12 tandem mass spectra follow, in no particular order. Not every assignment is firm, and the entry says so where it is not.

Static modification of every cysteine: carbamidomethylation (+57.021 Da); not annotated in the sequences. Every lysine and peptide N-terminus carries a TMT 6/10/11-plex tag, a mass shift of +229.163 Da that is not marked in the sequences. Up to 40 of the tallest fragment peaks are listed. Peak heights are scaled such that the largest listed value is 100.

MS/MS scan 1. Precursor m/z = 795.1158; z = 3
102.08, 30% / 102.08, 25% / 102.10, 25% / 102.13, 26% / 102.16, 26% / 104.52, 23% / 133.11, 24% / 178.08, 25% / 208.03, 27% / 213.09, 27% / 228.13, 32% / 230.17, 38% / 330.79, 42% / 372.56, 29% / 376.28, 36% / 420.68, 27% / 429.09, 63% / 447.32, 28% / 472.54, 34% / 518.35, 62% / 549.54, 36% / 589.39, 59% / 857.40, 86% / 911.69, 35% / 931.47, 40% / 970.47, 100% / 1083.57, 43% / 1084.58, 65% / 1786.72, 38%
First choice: SYDFDLIIIGGGSGGLAAAK
Chance of being right: 0.90
Other possibilities: none
PTMs: only the fixed ones; Molecular formula: C103[13C]8H177N23[15N]2O32; Taxon: Rattus norvegicus; Measured neutral mass: 2382.326 Da
Ion assignments:
102.08, 30% [?] / 102.08, 25% [?] / 102.10, 25% [?] / 102.13, 26% [?] / 102.16, 26% [?] / 104.52, 23% [?] / 133.11, 24% [?] / 178.08, 25% [?] / 208.03, 27% [?] / 213.09, 27% [?] / 228.13, 32% [internal IGG] / 230.17, 38% [intact tag] / 330.79, 42% [?] / 372.56, 29% [?] / 376.28, 36% [y1] / 420.68, 27% [?] / 429.09, 63% [?] / 447.32, 28% [y2] / 472.54, 34% [?] / 518.35, 62% [y3] / 549.54, 36% [?] / 589.39, 59% [y4] / 857.40, 86% [b5] / 911.69, 35% [?] / 931.47, 40% [?] / 970.47, 100% [b6] / 1083.57, 43% [b7] / 1084.58, 65% [?] / 1786.72, 38% [?]

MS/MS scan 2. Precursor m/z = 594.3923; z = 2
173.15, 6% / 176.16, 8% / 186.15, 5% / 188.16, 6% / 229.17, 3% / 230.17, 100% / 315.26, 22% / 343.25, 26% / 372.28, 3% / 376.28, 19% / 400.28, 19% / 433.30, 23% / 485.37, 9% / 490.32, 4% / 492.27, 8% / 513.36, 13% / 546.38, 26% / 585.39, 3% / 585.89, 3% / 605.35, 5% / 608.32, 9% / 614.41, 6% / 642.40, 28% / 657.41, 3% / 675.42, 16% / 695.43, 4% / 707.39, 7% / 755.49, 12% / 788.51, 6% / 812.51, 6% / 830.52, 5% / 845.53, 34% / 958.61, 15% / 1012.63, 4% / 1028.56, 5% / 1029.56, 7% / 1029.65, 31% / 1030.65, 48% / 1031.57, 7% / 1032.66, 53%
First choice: LGLELGK
Chance of being right: 0.98
Other possibilities: none
PTMs: only the fixed ones; Molecular formula: C49[13C]8H100N10[15N]2O14; Measured neutral mass: 1186.770 Da
Ion assignments:
173.15, 6% [?] / 176.16, 8% [?] / 186.15, 5% [?] / 188.16, 6% [?] / 229.17, 3% [?] / 230.17, 100% [intact tag] / 315.26, 22% [a1] / 343.25, 26% [b1] / 372.28, 3% [a2] / 376.28, 19% [y1] / 400.28, 19% [b2] / 433.30, 23% [y2] / 485.37, 9% [a3] / 490.32, 4% [?] / 492.27, 8% [?] / 513.36, 13% [b3] / 546.38, 26% [y3] / 585.39, 3% [prec-H2O++] / 585.89, 3% [prec-H2O++ 13C] / 605.35, 5% [?] / 608.32, 9% [?] / 614.41, 6% [a4] / 642.40, 28% [b4] / 657.41, 3% [y4-H2O] / 675.42, 16% [y4] / 695.43, 4% [?] / 707.39, 7% [?] / 755.49, 12% [b5] / 788.51, 6% [y5] / 812.51, 6% [b6] / 830.52, 5% [?] / 845.53, 34% [y6] / 958.61, 15% [?] / 1012.63, 4% [?] / 1028.56, 5% [?] / 1029.56, 7% [?] / 1029.65, 31% [?] / 1030.65, 48% [?] / 1031.57, 7% [?] / 1032.66, 53% [?]

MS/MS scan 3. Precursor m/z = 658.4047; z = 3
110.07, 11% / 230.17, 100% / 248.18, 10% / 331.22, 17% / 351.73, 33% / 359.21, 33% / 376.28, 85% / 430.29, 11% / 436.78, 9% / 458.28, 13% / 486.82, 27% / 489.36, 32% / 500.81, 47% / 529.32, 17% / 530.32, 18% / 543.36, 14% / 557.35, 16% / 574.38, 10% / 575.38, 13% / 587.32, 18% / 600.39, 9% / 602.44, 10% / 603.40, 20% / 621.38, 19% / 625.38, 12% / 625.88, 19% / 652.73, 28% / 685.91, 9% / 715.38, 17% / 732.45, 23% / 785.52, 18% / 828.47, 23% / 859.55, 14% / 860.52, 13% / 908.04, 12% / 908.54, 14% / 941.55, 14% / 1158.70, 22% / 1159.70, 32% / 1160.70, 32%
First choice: KDLGQLQENLK
Chance of being right: 0.99
Other possibilities: none
PTMs: only the fixed ones; Molecular formula: C79[13C]12H156N19[15N]3O25; Measured neutral mass: 1972.192 Da
Ion assignments:
110.07, 11% [?] / 230.17, 100% [intact tag] / 248.18, 10% [?] / 331.22, 17% [?] / 351.73, 33% [b2++] / 359.21, 33% [?] / 376.28, 85% [y1] / 430.29, 11% [?] / 436.78, 9% [b4++] / 458.28, 13% [?] / 486.82, 27% [?] / 489.36, 32% [y2] / 500.81, 47% [b5++] / 529.32, 17% [?] / 530.32, 18% [?] / 543.36, 14% [?] / 557.35, 16% [b6++] / 574.38, 10% [?] / 575.38, 13% [?] / 587.32, 18% [?] / 600.39, 9% [?] / 602.44, 10% [?] / 603.40, 20% [y3] / 621.38, 19% [b7++] / 625.38, 12% [?] / 625.88, 19% [?] / 652.73, 28% [prec-NH3+++] / 685.91, 9% [b8++] / 715.38, 17% [?] / 732.45, 23% [y4] / 785.52, 18% [?] / 828.47, 23% [?] / 859.55, 14% [?] / 860.52, 13% [?] / 908.04, 12% [?] / 908.54, 14% [?] / 941.55, 14% [?] / 1158.70, 22% [?] / 1159.70, 32% [?] / 1160.70, 32% [?]

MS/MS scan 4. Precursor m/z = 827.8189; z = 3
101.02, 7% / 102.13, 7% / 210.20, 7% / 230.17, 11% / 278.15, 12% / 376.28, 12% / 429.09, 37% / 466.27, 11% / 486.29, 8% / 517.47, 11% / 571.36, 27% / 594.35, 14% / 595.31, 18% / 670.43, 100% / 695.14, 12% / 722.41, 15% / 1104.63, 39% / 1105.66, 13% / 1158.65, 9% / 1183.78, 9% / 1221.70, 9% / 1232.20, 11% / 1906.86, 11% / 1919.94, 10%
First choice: VELVPPTLGEIPTAIQSMK
Chance of being right: 0.90
Other possibilities: none
PTMs: only the fixed ones; Molecular formula: C107[13C]8H195N23[15N]2O32S; Taxon: Rattus norvegicus; Measured neutral mass: 2480.435 Da
Ion assignments:
101.02, 7% [?] / 102.13, 7% [?] / 210.20, 7% [?] / 230.17, 11% [intact tag] / 278.15, 12% [?] / 376.28, 12% [y1] / 429.09, 37% [?] / 466.27, 11% [internal PPTLG] / 486.29, 8% [?] / 517.47, 11% [?] / 571.36, 27% [b3] / 594.35, 14% [y3] / 595.31, 18% [internal PPTLGE] / 670.43, 100% [b4] / 695.14, 12% [?] / 722.41, 15% [y4] / 1104.63, 39% [y8] / 1105.66, 13% [?] / 1158.65, 9% [?] / 1183.78, 9% [?] / 1221.70, 9% [?] / 1232.20, 11% [?] / 1906.86, 11% [?] / 1919.94, 10% [?]

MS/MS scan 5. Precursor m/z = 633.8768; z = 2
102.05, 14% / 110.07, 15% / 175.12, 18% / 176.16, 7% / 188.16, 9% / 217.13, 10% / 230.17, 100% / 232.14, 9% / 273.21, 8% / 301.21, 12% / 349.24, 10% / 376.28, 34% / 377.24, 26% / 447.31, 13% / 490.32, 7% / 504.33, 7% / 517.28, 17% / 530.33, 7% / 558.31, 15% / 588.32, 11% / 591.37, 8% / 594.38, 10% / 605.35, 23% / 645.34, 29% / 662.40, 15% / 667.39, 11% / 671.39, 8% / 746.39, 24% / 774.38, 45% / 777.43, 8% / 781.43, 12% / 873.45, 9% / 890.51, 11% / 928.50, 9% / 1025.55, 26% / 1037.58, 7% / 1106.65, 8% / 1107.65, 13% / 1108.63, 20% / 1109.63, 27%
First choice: FLDASGAK
Chance of being right: 0.99
Other possibilities: none
PTMs: only the fixed ones; Molecular formula: C52[13C]8H97N11[15N]2O16; Taxon: Rattus norvegicus; Measured neutral mass: 1265.739 Da
Ion assignments:
102.05, 14% [?] / 110.07, 15% [?] / 175.12, 18% [?] / 176.16, 7% [?] / 188.16, 9% [?] / 217.13, 10% [?] / 230.17, 100% [intact tag] / 232.14, 9% [?] / 273.21, 8% [?] / 301.21, 12% [?] / 349.24, 10% [a1] / 376.28, 34% [y1] / 377.24, 26% [b1] / 447.31, 13% [y2] / 490.32, 7% [b2] / 504.33, 7% [y3] / 517.28, 17% [?] / 530.33, 7% [?] / 558.31, 15% [?] / 588.32, 11% [?] / 591.37, 8% [y4] / 594.38, 10% [?] / 605.35, 23% [b3] / 645.34, 29% [?] / 662.40, 15% [y5] / 667.39, 11% [?] / 671.39, 8% [?] / 746.39, 24% [?] / 774.38, 45% [?] / 777.43, 8% [y6] / 781.43, 12% [?] / 873.45, 9% [?] / 890.51, 11% [y7] / 928.50, 9% [?] / 1025.55, 26% [?] / 1037.58, 7% [?] / 1106.65, 8% [?] / 1107.65, 13% [?] / 1108.63, 20% [?] / 1109.63, 27% [?]

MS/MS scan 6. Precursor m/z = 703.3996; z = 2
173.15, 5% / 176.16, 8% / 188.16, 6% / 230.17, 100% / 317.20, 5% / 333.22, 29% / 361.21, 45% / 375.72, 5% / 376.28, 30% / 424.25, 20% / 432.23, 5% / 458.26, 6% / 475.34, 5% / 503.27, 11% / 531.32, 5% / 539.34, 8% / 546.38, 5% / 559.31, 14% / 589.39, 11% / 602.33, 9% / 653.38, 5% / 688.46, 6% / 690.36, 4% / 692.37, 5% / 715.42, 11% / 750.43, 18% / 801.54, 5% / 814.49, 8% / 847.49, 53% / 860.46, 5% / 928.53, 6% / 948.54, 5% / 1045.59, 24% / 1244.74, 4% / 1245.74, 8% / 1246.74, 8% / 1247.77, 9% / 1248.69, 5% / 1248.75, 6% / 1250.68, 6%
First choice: MPTPPNYK
Chance of being right: 0.99
Other possibilities: none
PTMs: only the fixed ones; Molecular formula: C59[13C]8H106N12[15N]2O16S; Taxon: Rattus norvegicus; Measured neutral mass: 1404.785 Da
Ion assignments:
173.15, 5% [?] / 176.16, 8% [?] / 188.16, 6% [?] / 230.17, 100% [intact tag] / 317.20, 5% [?] / 333.22, 29% [a1] / 361.21, 45% [b1] / 375.72, 5% [y4++] / 376.28, 30% [y1] / 424.25, 20% [y5++] / 432.23, 5% [?] / 458.26, 6% [b2] / 475.34, 5% [?] / 503.27, 11% [?] / 531.32, 5% [a3] / 539.34, 8% [y2] / 546.38, 5% [?] / 559.31, 14% [b3] / 589.39, 11% [?] / 602.33, 9% [?] / 653.38, 5% [y3] / 688.46, 6% [?] / 690.36, 4% [?] / 692.37, 5% [?] / 715.42, 11% [?] / 750.43, 18% [y4] / 801.54, 5% [?] / 814.49, 8% [?] / 847.49, 53% [y5] / 860.46, 5% [?] / 928.53, 6% [?] / 948.54, 5% [y6] / 1045.59, 24% [y7] / 1244.74, 4% [?] / 1245.74, 8% [?] / 1246.74, 8% [?] / 1247.77, 9% [?] / 1248.69, 5% [?] / 1248.75, 6% [?] / 1250.68, 6% [?]

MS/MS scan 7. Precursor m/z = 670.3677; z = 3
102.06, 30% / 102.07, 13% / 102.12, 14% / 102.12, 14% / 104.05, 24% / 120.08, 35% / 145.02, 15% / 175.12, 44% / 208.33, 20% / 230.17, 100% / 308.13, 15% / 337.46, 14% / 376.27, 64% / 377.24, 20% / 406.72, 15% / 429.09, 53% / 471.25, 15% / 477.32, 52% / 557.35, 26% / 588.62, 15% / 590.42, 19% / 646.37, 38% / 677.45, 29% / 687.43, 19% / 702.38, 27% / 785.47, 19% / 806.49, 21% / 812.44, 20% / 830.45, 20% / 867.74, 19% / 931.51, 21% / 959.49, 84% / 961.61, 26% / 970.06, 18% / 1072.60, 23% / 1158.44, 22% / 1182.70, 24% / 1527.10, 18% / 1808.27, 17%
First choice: ISESPSEIMESLTK
Chance of being right: 0.99
Other possibilities: none
PTMs: only the fixed ones; Molecular formula: C81[13C]8H151N17[15N]2O30S; Taxon: Rattus norvegicus; Measured neutral mass: 2008.081 Da
Ion assignments:
102.06, 30% [E immonium] / 102.07, 13% [?] / 102.12, 14% [?] / 102.12, 14% [?] / 104.05, 24% [M immonium] / 120.08, 35% [?] / 145.02, 15% [?] / 175.12, 44% [?] / 208.33, 20% [?] / 230.17, 100% [intact tag] / 308.13, 15% [?] / 337.46, 14% [?] / 376.27, 64% [y1] / 377.24, 20% [?] / 406.72, 15% [?] / 429.09, 53% [?] / 471.25, 15% [?] / 477.32, 52% [y2] / 557.35, 26% [?] / 588.62, 15% [?] / 590.42, 19% [y3] / 646.37, 38% [b4] / 677.45, 29% [y4] / 687.43, 19% [?] / 702.38, 27% [?] / 785.47, 19% [?] / 806.49, 21% [y5] / 812.44, 20% [b6-H2O] / 830.45, 20% [b6] / 867.74, 19% [?] / 931.51, 21% [a7] / 959.49, 84% [b7] / 961.61, 26% [?] / 970.06, 18% [?] / 1072.60, 23% [b8] / 1158.44, 22% [?] / 1182.70, 24% [?] / 1527.10, 18% [?] / 1808.27, 17% [?]

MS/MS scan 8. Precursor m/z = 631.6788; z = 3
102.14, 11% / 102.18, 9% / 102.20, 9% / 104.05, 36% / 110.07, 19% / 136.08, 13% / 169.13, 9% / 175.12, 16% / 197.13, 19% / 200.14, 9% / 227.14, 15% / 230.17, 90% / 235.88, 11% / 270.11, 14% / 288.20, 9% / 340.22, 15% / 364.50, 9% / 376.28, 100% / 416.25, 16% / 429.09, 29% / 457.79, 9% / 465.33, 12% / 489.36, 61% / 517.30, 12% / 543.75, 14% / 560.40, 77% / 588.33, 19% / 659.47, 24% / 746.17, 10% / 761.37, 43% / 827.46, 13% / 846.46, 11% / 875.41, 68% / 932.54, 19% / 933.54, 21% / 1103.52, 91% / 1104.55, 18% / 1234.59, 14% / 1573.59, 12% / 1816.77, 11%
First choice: WTDENIDMVALK
Chance of being right: 0.99
Other possibilities: none
PTMs: only the fixed ones; Molecular formula: C79[13C]8H139N17[15N]2O25S; Taxon: Rattus norvegicus; Measured neutral mass: 1892.015 Da
Ion assignments:
102.14, 11% [?] / 102.18, 9% [?] / 102.20, 9% [?] / 104.05, 36% [M immonium] / 110.07, 19% [?] / 136.08, 13% [?] / 169.13, 9% [?] / 175.12, 16% [?] / 197.13, 19% [?] / 200.14, 9% [?] / 227.14, 15% [?] / 230.17, 90% [intact tag] / 235.88, 11% [?] / 270.11, 14% [?] / 288.20, 9% [?] / 340.22, 15% [?] / 364.50, 9% [?] / 376.28, 100% [y1] / 416.25, 16% [b1] / 429.09, 29% [?] / 457.79, 9% [?] / 465.33, 12% [?] / 489.36, 61% [y2] / 517.30, 12% [b2] / 543.75, 14% [?] / 560.40, 77% [y3] / 588.33, 19% [?] / 659.47, 24% [y4] / 746.17, 10% [?] / 761.37, 43% [b4] / 827.46, 13% [?] / 846.46, 11% [?] / 875.41, 68% [b5] / 932.54, 19% [?] / 933.54, 21% [?] / 1103.52, 91% [b7] / 1104.55, 18% [?] / 1234.59, 14% [?] / 1573.59, 12% [?] / 1816.77, 11% [?]

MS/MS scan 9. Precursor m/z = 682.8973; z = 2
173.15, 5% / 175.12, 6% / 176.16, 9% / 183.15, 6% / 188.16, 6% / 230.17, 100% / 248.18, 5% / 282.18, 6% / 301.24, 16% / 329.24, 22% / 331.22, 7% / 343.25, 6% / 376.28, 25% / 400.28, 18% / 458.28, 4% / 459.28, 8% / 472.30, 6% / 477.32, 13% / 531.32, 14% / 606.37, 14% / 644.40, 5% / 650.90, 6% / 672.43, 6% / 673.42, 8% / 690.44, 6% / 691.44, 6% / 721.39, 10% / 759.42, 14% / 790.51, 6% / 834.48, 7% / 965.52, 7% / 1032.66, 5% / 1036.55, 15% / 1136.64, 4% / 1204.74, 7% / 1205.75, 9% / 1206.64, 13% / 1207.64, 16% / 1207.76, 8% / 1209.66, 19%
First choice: VAMIDETK
Chance of being right: 0.99
Other possibilities: none
PTMs: only the fixed ones; Molecular formula: C54[13C]8H107N11[15N]2O18S; Taxon: Rattus norvegicus; Measured neutral mass: 1363.780 Da
Ion assignments:
173.15, 5% [?] / 175.12, 6% [?] / 176.16, 9% [?] / 183.15, 6% [?] / 188.16, 6% [?] / 230.17, 100% [intact tag] / 248.18, 5% [?] / 282.18, 6% [?] / 301.24, 16% [a1] / 329.24, 22% [b1] / 331.22, 7% [?] / 343.25, 6% [?] / 376.28, 25% [y1] / 400.28, 18% [b2] / 458.28, 4% [?] / 459.28, 8% [?] / 472.30, 6% [?] / 477.32, 13% [y2] / 531.32, 14% [b3] / 606.37, 14% [y3] / 644.40, 5% [b4] / 650.90, 6% [?] / 672.43, 6% [?] / 673.42, 8% [?] / 690.44, 6% [?] / 691.44, 6% [?] / 721.39, 10% [y4] / 759.42, 14% [b5] / 790.51, 6% [?] / 834.48, 7% [y5] / 965.52, 7% [y6] / 1032.66, 5% [?] / 1036.55, 15% [y7] / 1136.64, 4% [?] / 1204.74, 7% [?] / 1205.75, 9% [?] / 1206.64, 13% [?] / 1207.64, 16% [?] / 1207.76, 8% [?] / 1209.66, 19% [?]

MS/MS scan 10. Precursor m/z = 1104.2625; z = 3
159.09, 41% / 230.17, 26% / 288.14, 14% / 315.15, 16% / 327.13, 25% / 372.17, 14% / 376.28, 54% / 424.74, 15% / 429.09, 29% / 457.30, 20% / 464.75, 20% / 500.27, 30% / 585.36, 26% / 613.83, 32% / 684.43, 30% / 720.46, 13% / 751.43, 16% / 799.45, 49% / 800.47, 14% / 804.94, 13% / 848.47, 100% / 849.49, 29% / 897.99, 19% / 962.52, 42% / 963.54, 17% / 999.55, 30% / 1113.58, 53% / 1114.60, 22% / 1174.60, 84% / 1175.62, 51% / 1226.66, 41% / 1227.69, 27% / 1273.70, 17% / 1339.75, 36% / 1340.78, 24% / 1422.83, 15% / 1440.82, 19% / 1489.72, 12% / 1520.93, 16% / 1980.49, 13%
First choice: NIQVDEANLLTWQGLIVPDNPPYDK
Chance of being right: 0.99
Other possibilities: none
PTMs: only the fixed ones; Molecular formula: C145[13C]8H238N34[15N]2O45; Taxon: Rattus norvegicus; Measured neutral mass: 3309.766 Da
Ion assignments:
159.09, 41% [W immonium] / 230.17, 26% [intact tag] / 288.14, 14% [internal TW] / 315.15, 16% [internal WQ] / 327.13, 25% [internal PDN] / 372.17, 14% [internal WQG] / 376.28, 54% [y1] / 424.74, 15% [y5++] / 429.09, 29% [?] / 457.30, 20% [b2] / 464.75, 20% [?] / 500.27, 30% [?] / 585.36, 26% [b3] / 613.83, 32% [?] / 684.43, 30% [b4] / 720.46, 13% [?] / 751.43, 16% [y4] / 799.45, 49% [b5] / 800.47, 14% [?] / 804.94, 13% [?] / 848.47, 100% [y5] / 849.49, 29% [?] / 897.99, 19% [?] / 962.52, 42% [y6] / 963.54, 17% [?] / 999.55, 30% [b7] / 1113.58, 53% [b8] / 1114.60, 22% [?] / 1174.60, 84% [y8] / 1175.62, 51% [?] / 1226.66, 41% [b9] / 1227.69, 27% [?] / 1273.70, 17% [?] / 1339.75, 36% [b10] / 1340.78, 24% [?] / 1422.83, 15% [?] / 1440.82, 19% [?] / 1489.72, 12% [?] / 1520.93, 16% [?] / 1980.49, 13% [?]

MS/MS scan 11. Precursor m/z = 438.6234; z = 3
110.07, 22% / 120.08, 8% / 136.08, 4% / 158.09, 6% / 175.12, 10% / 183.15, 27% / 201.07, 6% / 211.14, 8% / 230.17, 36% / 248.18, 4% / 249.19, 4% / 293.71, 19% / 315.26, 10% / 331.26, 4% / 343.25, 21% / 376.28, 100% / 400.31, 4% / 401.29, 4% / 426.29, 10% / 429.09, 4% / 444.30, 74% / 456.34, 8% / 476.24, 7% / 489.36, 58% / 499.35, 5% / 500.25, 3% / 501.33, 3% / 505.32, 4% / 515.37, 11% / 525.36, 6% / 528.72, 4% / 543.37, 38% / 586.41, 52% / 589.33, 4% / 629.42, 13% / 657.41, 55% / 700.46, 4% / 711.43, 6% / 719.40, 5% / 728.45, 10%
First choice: LTVNAPIK
Chance of being right: 0.99
Other possibilities: none
PTMs: only the fixed ones; Molecular formula: C55[13C]8H110N12[15N]2O15; Taxon: Rattus norvegicus; Measured neutral mass: 1312.848 Da
Ion assignments:
110.07, 22% [?] / 120.08, 8% [?] / 136.08, 4% [?] / 158.09, 6% [?] / 175.12, 10% [?] / 183.15, 27% [internal PI-CO] / 201.07, 6% [?] / 211.14, 8% [internal PI] / 230.17, 36% [intact tag] / 248.18, 4% [?] / 249.19, 4% [?] / 293.71, 19% [y3++] / 315.26, 10% [a1] / 331.26, 4% [?] / 343.25, 21% [b1] / 376.28, 100% [y1] / 400.31, 4% [?] / 401.29, 4% [?] / 426.29, 10% [b2-H2O] / 429.09, 4% [?] / 444.30, 74% [b2] / 456.34, 8% [?] / 476.24, 7% [?] / 489.36, 58% [y2] / 499.35, 5% [?] / 500.25, 3% [?] / 501.33, 3% [?] / 505.32, 4% [?] / 515.37, 11% [a3] / 525.36, 6% [b3-H2O] / 528.72, 4% [?] / 543.37, 38% [b3] / 586.41, 52% [y3] / 589.33, 4% [?] / 629.42, 13% [a4] / 657.41, 55% [b4] / 700.46, 4% [?] / 711.43, 6% [b5-NH3] / 719.40, 5% [?] / 728.45, 10% [b5]

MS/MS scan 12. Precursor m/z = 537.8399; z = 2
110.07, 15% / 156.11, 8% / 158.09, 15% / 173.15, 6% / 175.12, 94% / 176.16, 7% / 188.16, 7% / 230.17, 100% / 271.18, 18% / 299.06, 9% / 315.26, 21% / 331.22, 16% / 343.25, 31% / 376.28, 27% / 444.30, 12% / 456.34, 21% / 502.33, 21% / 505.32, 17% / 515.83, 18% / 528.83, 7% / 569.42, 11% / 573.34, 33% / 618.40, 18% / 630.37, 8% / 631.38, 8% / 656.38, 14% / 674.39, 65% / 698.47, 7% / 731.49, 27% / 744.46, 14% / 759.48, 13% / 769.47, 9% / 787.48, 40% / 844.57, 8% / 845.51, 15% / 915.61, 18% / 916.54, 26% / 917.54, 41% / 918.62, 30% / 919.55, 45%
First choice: TLETLIR
Chance of being right: 0.50
Other possibilities: TLETLLR, 0.50
These differ only by I and L, which have the same mass.
Measured neutral mass: 1073.665 Da
Ion assignments, taking the likeliest candidate:
110.07, 15% [?] / 156.11, 8% [?] / 158.09, 15% [y1-NH3] / 173.15, 6% [?] / 175.12, 94% [y1] / 176.16, 7% [?] / 188.16, 7% [?] / 230.17, 100% [intact tag] / 271.18, 18% [y2-NH3] / 299.06, 9% [?] / 315.26, 21% [?] / 331.22, 16% [b1] / 343.25, 31% [?] / 376.28, 27% [?] / 444.30, 12% [b2] / 456.34, 21% [?] / 502.33, 21% [y4] / 505.32, 17% [?] / 515.83, 18% [?] / 528.83, 7% [prec-H2O++] / 569.42, 11% [?] / 573.34, 33% [b3] / 618.40, 18% [?] / 630.37, 8% [?] / 631.38, 8% [y5] / 656.38, 14% [b4-H2O] / 674.39, 65% [b4] / 698.47, 7% [?] / 731.49, 27% [?] / 744.46, 14% [y6] / 759.48, 13% [a5] / 769.47, 9% [b5-H2O] / 787.48, 40% [b5] / 844.57, 8% [?] / 845.51, 15% [?] / 915.61, 18% [?] / 916.54, 26% [?] / 917.54, 41% [?] / 918.62, 30% [?] / 919.55, 45% [?]

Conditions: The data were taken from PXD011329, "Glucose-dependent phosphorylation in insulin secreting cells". The material is from Rattus norvegicus. The digesting enzyme was trypsin. Acquisition was done on LTQ Orbitrap Elite.